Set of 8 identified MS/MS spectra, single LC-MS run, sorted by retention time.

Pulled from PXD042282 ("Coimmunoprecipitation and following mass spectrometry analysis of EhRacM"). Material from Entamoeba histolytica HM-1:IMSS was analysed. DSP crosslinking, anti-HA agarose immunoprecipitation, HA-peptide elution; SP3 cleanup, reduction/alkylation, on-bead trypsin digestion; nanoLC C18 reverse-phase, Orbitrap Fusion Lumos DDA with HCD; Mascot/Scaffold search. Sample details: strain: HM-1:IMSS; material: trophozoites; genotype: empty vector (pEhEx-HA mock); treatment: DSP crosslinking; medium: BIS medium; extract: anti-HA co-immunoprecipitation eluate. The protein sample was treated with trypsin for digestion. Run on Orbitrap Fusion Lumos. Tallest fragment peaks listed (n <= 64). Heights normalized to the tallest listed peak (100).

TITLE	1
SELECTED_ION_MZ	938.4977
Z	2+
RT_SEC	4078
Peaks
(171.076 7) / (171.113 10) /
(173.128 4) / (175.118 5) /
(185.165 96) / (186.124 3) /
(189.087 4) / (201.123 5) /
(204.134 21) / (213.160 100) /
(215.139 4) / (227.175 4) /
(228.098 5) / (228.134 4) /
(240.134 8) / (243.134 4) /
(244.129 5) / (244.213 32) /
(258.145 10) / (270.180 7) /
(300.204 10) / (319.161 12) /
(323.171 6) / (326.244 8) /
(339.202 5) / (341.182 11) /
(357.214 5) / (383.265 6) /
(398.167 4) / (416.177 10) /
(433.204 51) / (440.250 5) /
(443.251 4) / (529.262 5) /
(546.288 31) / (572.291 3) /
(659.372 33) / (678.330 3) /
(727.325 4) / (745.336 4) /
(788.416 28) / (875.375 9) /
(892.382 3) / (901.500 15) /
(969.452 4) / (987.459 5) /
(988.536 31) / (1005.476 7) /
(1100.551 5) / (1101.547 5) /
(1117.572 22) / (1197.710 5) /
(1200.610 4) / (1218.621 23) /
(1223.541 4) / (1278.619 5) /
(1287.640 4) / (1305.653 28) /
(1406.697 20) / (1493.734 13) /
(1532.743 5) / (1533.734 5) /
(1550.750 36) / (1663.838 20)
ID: IVLGSTSTESLELINDGK
Reliability: 99%
Elemental formula: C80H138N20O31
Matched intensity: 83%
Protein match: MRH domain-containing protein (EHI_096320, C4LWE5)
Interpreted peaks: 171.076 [int ST-H2O]; 171.113 [int LG]; 173.128 [int SL-CO]; 185.165 [a2]; 186.124 [y2-H2O]; 189.087 [int ST]; 201.123 [int SL]; 204.134 [y2]; 213.160 [b2]; 215.139 [int LE-CO]; 227.175 [int LI]; 228.134 [int IN]; 240.134 [int LGS-H2O]; 243.134 [int LE]; 258.145 [int LGS]; 270.180 [int VLG]; 319.161 [y3]; 326.244 [b3]; 357.214 [int VLGS]; 383.265 [b4]; 416.177 [y4-NH3]; 433.204 [y4]; 443.251 [int SLEL]; 529.262 [y5-NH3]; 546.288 [y5]; 659.372 [y6]; 788.416 [y7]; 901.500 [y8]; 988.536 [y9]; 1100.551 [y10-NH3]; 1101.547 [y10-NH3 isotope]; 1117.572 [y10]; 1200.610 [y11-H2O]; 1218.621 [y11]; 1287.640 [y12-H2O]; 1305.653 [y12]; 1406.697 [y13]; 1493.734 [y14]; 1532.743 [y15-H2O]; 1533.734 [y15-NH3]; 1550.750 [y15]; 1663.838 [y16]

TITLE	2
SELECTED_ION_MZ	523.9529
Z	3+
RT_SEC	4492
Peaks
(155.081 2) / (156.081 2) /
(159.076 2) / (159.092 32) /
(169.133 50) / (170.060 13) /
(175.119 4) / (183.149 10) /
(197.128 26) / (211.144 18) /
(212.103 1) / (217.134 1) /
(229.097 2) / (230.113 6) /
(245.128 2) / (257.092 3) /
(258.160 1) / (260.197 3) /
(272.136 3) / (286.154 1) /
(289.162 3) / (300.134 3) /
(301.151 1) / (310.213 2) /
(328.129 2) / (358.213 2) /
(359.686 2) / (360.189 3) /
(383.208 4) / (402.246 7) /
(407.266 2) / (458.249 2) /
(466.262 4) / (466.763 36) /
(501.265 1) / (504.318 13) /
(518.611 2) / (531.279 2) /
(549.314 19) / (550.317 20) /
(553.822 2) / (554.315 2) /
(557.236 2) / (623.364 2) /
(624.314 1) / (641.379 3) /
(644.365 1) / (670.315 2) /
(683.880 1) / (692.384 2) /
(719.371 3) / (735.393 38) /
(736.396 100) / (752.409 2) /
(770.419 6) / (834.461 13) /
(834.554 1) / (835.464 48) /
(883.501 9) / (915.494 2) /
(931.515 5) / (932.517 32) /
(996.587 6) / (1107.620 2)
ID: WSATQLLEHPFLK
Reliability: 90%
Elemental formula: C75H112N18O19
Matched intensity: 15%
Protein match: Protein kinase, putative (EHI_103610, C4LVK5)
Interpreted peaks: 159.092 [imm(W)]; 260.197 [y2]; 407.266 [y3]; 504.318 [y4]; 553.822 [y9-H2O++]; 554.315 [y9-NH3++]; 557.236 [b5-NH3]; 641.379 [y5]; 670.315 [b6-NH3]; 692.384 [y12++]; 752.409 [y6-H2O]; 770.419 [y6]; 883.501 [y7]; 996.587 [y8]; 1107.620 [y9-NH3]
Probably mixed in: IPVWFLNR/2 at m/z 522.80, with 175.119 [y1]; 211.144 [b2]; 289.162 [y2]; 310.213 [b3]; 402.246 [y3]; 549.314 [y4]; 735.393 [y5]; 834.461 [y6]; 931.515 [y7]

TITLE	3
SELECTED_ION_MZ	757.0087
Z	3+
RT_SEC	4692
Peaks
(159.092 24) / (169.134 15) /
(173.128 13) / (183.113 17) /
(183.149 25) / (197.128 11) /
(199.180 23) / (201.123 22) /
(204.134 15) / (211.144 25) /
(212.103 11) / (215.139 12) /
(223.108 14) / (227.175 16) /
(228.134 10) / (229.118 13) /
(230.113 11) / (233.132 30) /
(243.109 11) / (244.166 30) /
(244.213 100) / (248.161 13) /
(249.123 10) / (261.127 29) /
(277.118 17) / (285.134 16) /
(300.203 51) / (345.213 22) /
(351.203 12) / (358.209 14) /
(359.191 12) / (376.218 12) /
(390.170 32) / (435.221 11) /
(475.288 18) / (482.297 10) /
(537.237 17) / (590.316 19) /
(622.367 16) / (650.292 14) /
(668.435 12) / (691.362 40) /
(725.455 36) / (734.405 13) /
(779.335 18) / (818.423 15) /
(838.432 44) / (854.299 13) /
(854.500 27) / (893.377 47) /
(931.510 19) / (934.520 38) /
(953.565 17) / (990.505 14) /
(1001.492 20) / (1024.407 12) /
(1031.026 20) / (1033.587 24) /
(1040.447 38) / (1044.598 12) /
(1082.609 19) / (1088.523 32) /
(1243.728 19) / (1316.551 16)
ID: M[Oxidation]LEFWNDTQSYFTDVQTK
Reliability: 99%
Elemental formula: C102H145N23O34S
Matched intensity: 27%
Protein match: Alpha-1,4 glucan phosphorylase (EHI_138380, C4M3I0)
Interpreted peaks: 159.092 [imm(W)]; 197.128 [b2-CH4SO]; 233.132 [a2]; 248.161 [y2]; 261.127 [b2]; 358.209 [y3-H2O]; 359.191 [y3-NH3]; 376.218 [y3]; 390.170 [b3]; 475.288 [y4]; 537.237 [b4]; 590.316 [y5]; 691.362 [y6]; 838.432 [y7]; 1001.492 [y8]; 1088.523 [y9]

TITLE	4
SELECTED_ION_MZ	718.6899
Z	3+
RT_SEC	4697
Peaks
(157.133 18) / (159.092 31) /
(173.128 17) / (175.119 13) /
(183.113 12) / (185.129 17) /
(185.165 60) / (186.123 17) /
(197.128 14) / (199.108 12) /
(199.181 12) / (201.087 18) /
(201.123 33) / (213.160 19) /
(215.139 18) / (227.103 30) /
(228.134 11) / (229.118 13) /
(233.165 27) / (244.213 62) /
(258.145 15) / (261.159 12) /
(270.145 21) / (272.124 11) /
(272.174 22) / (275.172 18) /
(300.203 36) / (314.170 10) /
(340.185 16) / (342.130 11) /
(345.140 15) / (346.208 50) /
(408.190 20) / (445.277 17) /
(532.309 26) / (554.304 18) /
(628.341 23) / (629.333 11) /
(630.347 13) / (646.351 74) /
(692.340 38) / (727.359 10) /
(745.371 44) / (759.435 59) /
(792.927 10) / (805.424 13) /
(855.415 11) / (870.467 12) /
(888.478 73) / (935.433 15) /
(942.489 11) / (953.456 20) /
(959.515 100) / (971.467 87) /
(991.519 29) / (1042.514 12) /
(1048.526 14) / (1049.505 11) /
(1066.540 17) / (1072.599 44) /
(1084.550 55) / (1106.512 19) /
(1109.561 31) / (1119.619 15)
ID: WLSNSTFIVGDELGNLNM[Oxidation]K
Reliability: 90%
Elemental formula: C95H148N24O31S
Matched intensity: 12%
Protein match: Serine-threonine kinase receptor-associated protein (EHI_118720, C4LYM0)
Interpreted peaks: 159.092 [imm(W)]; 272.174 [a2]; 408.190 [y3]; 628.341 [y6-CH4SO]; 692.340 [y6]; 805.424 [y7]; 870.467 [y8-CH4SO]; 1042.514 [y10-CH4SO]; 1049.505 [y9]; 1106.512 [y10]
Probably mixed in: LSSLTQDPEILAEINSVAQK/3 at m/z 719.39, with 201.123 [b2]; 275.172 [y2]; 346.208 [y3]; 445.277 [y4]; 532.309 [y5]; 630.347 [b6]; 646.351 [y6]; 745.371 [b7]; 759.435 [y7]; 888.478 [y8]; 959.515 [y9]; 971.467 [b9]; 1072.599 [y10]; 1084.550 [b10]

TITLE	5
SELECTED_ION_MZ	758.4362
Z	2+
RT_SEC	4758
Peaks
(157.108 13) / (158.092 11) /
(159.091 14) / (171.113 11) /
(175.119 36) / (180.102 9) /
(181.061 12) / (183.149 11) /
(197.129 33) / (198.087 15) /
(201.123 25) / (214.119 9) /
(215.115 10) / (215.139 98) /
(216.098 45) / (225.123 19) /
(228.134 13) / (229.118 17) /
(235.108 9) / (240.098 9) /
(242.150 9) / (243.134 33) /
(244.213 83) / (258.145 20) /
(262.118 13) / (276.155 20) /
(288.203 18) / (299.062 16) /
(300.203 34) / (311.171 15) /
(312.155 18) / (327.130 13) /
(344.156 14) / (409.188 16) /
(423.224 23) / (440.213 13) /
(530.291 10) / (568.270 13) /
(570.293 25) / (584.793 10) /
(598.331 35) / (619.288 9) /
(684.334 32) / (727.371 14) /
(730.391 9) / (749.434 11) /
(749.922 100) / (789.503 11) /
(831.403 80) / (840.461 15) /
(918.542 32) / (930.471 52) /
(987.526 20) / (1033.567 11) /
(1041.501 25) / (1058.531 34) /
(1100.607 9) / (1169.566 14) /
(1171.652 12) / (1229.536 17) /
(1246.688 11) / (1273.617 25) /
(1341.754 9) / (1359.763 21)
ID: RINVDELFIALGR
Reliability: 99%
Elemental formula: C68H114N20O19
Matched intensity: 27%
Protein match: small monomeric GTPase (EHI_198330, C4MA96)
Interpreted peaks: 157.108 [y1-H2O]; 158.092 [y1-NH3]; 175.119 [y1]; 215.115 [y2-NH3]; 242.150 [int ALG]; 598.331 [b5]; 727.371 [b6]; 749.434 [prec-H2O++]; 749.922 [prec-NH3++]; 789.503 [y7]; 840.461 [b7]; 918.542 [y8]; 987.526 [b8]; 1033.567 [y9]; 1100.607 [b9]; 1171.652 [b10]; 1246.688 [y11]; 1341.754 [b12]; 1359.763 [y12]

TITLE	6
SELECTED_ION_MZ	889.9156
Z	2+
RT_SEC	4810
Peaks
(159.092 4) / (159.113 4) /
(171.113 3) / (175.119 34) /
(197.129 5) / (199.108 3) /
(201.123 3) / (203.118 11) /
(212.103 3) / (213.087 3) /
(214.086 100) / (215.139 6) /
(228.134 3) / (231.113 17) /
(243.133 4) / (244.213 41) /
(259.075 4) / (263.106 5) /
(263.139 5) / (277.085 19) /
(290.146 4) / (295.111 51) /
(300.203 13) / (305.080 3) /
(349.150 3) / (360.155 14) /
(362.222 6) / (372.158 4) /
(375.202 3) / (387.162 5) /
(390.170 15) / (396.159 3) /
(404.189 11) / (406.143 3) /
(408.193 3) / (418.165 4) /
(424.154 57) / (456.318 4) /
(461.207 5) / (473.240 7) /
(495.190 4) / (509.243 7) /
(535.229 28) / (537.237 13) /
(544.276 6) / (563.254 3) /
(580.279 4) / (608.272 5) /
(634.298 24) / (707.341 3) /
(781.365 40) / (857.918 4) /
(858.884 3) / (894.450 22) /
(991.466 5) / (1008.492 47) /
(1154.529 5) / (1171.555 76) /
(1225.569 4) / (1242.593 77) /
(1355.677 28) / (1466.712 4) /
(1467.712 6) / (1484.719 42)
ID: FM[Oxidation]ELAYNLFVMNDR
Reliability: 99%
Elemental formula: C80H119N19O23S2
Matched intensity: 76%
Protein match: EF-hand calcium-binding domain containing protein (EHI_060740, C4MBE2)
Interpreted peaks: 175.119 [y1]; 215.139 [int EL-CO]; 228.134 [int NL]; 231.113 [b2-CH4SO]; 243.133 [int EL]; 259.075 [int M[Oxidation]E-H2O]; 277.085 [int M[Oxidation]E]; 290.146 [y2]; 295.111 [b2]; 349.150 [int AYN]; 360.155 [b3-CH4SO]; 372.158 [int M[Oxidation]EL-H2O]; 375.202 [int NLF]; 387.162 [y3-NH3]; 390.170 [int M[Oxidation]EL]; 396.159 [a3]; 404.189 [y3]; 406.143 [b3-H2O]; 424.154 [b3]; 461.207 [int M[Oxidation]ELA]; 473.240 [b4-CH4SO]; 509.243 [a4]; 535.229 [y4]; 537.237 [b4]; 544.276 [b5-CH4SO]; 580.279 [a5]; 608.272 [b5]; 634.298 [y5]; 707.341 [b6-CH4SO]; 781.365 [y6]; 857.918 [prec-CH4SO++]; 894.450 [y7]; 991.466 [y8-NH3]; 1008.492 [y8]; 1154.529 [y9-NH3]; 1171.555 [y9]; 1225.569 [y10-NH3]; 1242.593 [y10]; 1355.677 [y11]; 1466.712 [y12-H2O]; 1467.712 [y12-H2O isotope]; 1484.719 [y12]

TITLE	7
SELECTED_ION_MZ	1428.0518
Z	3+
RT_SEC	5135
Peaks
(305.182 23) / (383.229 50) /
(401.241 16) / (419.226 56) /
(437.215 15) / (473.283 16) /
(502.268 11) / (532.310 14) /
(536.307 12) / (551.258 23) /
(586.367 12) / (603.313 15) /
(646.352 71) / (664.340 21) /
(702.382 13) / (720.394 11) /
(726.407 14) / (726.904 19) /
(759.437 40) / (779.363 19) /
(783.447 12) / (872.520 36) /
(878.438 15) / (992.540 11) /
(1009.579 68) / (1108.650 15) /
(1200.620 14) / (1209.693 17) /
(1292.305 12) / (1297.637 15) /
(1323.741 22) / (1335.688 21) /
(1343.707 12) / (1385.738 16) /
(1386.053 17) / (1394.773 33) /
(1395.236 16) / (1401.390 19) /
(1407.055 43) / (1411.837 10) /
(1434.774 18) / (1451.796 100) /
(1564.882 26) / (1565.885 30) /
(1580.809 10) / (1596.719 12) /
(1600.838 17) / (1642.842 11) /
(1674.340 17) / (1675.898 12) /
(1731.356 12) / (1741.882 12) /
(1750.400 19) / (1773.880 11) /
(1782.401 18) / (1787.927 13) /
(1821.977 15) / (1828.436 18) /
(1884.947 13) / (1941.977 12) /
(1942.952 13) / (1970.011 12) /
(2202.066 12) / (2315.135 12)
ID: SLSIYGVSEM[Oxidation]GYKPELLTSELM[Oxidation]EQIGANTVHLININASK
Reliability: 90%
Elemental formula: C187H305N47O63S2
Matched intensity: 54%
Protein match: Glycosyltransferase, putative (EHI_085980, C4M353)
Interpreted peaks: 305.182 [y3]; 383.229 [b4-H2O]; 401.241 [b4]; 419.226 [y4]; 532.310 [y5]; 603.313 [b6-H2O]; 646.352 [y6]; 702.382 [b7-H2O]; 720.394 [b7]; 726.407 [y14++]; 726.904 [y14++ isotope]; 759.437 [y7]; 872.520 [y8]; 1009.579 [y9]; 1108.650 [y10]; 1209.693 [y11]; 1323.741 [y12]; 1394.773 [y13]; 1434.774 [y14-NH3]; 1451.796 [y14]; 1564.882 [y15]; 1565.885 [y15 isotope]; 1821.977 [y17]

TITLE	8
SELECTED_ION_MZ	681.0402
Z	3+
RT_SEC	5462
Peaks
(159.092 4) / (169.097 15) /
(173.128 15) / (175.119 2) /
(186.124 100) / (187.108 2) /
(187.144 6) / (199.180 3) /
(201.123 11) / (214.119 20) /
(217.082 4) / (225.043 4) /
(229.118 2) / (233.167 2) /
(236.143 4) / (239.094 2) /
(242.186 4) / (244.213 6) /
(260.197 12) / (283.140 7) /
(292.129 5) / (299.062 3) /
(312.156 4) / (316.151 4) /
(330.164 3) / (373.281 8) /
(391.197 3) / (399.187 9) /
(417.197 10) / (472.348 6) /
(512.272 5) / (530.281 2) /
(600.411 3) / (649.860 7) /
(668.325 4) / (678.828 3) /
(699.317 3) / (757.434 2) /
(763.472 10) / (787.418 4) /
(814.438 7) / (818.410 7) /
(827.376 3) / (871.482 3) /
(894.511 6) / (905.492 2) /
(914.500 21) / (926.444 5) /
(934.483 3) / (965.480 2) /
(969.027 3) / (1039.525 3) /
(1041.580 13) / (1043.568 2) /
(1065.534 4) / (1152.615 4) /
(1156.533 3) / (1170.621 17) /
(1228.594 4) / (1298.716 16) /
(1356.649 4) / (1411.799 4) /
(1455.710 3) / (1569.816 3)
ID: NVSIDTIKEFMYQVLLK
Reliability: 99%
Elemental formula: C94H153N21O27S
Matched intensity: 76%
Protein match: Malate dehydrogenase, putative (EHI_165350, C4M213)
Interpreted peaks: 169.097 [int VS-H2O]; 173.128 [int SI-CO]; 186.124 [a2]; 187.108 [int VS]; 187.144 [y3++]; 201.123 [int SI]; 214.119 [b2]; 217.082 [int DT]; 229.118 [int ID]; 242.186 [y2-H2O]; 260.197 [y2]; 283.140 [b3-H2O]; 292.129 [int YQ]; 312.156 [int IDT-H2O]; 316.151 [int SID]; 330.164 [int IDT]; 373.281 [y3]; 391.197 [int YQV]; 417.197 [int SIDT]; 472.348 [y4]; 600.411 [y5]; 649.860 [y10++]; 763.472 [y6]; 814.438 [y13++]; 871.482 [b8]; 894.511 [y7]; 905.492 [y15-H2O++]; 914.500 [y15++]; 1041.580 [y8]; 1152.615 [y9-H2O]; 1170.621 [y9]; 1298.716 [y10]; 1411.799 [y11]